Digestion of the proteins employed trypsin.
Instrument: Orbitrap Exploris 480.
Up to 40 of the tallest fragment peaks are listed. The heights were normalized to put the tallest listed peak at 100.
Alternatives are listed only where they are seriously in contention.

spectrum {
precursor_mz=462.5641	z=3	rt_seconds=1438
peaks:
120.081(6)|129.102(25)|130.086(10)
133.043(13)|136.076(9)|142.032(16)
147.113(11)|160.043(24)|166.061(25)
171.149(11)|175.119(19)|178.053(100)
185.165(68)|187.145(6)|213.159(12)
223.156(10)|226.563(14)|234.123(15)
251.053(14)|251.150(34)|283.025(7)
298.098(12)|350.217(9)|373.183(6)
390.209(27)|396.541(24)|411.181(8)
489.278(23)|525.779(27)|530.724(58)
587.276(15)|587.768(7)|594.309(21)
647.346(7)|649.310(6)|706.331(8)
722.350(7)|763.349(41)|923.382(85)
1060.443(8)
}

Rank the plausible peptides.
LVIHC(cam)GGC(cam)VNTR, probability 99%

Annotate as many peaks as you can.
ion	m/z
Imm-C(cam)	133.043
y1	175.119
a2	185.165
b2	213.159
IH-CO internal	223.156
IH internal	251.150
HC(cam) internal	298.098
VIH internal	350.217
y3-NH3	373.183
y3	390.209
IHC(cam) internal	411.181
y4	489.278
y9^2	530.724
y5	649.310
y6	706.331
y7	763.349
y8	923.382
y9	1060.443

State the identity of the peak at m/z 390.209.
The ion y3 gives the peak at m/z 390.209; it corresponds to the last 3 residues (NTR), charge 1+.

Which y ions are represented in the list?
y1, y3, y4, y5, y6, y7, y8 and y9.

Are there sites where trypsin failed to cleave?
No site was missed.